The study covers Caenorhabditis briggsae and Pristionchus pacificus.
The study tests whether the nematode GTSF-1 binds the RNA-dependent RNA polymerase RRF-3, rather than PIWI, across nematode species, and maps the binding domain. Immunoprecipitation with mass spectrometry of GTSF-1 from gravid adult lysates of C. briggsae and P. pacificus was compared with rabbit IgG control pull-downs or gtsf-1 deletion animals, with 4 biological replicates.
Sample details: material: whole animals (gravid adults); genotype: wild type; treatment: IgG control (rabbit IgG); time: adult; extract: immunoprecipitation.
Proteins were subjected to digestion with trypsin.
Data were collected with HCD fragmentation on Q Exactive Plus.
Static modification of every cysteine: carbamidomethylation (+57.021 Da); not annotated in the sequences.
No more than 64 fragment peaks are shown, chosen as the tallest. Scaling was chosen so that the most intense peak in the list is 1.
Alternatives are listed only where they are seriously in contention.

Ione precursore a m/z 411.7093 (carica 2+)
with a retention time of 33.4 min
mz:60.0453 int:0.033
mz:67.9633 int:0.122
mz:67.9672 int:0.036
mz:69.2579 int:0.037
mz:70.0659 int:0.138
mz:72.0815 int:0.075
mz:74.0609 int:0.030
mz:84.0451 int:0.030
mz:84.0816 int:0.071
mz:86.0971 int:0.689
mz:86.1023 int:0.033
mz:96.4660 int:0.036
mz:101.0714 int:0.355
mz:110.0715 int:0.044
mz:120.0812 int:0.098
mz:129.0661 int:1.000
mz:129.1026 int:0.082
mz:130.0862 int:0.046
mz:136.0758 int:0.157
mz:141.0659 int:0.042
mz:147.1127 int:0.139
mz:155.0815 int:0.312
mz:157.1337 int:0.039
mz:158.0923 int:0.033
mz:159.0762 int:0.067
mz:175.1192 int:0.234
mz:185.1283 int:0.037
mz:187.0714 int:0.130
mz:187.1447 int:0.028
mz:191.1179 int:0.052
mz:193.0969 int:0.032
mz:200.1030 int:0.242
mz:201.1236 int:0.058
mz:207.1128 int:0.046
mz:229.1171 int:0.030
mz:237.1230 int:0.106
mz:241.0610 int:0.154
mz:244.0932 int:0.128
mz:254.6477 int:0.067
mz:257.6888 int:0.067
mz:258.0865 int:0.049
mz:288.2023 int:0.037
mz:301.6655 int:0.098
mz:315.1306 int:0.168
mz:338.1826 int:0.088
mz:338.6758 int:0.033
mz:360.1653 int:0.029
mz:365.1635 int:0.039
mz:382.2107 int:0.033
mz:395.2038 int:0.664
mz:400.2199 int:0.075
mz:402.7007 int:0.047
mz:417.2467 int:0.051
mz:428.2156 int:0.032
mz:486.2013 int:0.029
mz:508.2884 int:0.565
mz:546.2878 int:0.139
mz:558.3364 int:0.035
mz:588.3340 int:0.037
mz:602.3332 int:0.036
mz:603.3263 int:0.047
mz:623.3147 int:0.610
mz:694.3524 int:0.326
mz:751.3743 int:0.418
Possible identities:
1. AGADLGYR, probability 0.99
Chemical formula: C35H55N11O12; Precursor mass error: +1.1 ppm; Neutral mass: 821.404 Da
Interpreted peaks: 129.0661 b2, 86.0971 imm L/I, 395.2038 y3, 623.3147 y5, 508.2884 y4, 751.3743 y7, 101.0714 a2, 694.3524 y6, 200.1030 b3, 175.1192 y1, 315.1306 b4, 136.0758 imm Y, 187.0714 internal AD, 244.0932 internal GAD, 338.1826 y2, 400.2199 a5, 254.6477 y4^2+, 159.0762 internal AD-28, 201.1236 internal DL-28, 402.7007 prec-18^2+, 338.6758 y6-18^2+, 158.0923 y1-17, 428.2156 b5, 229.1171 internal DL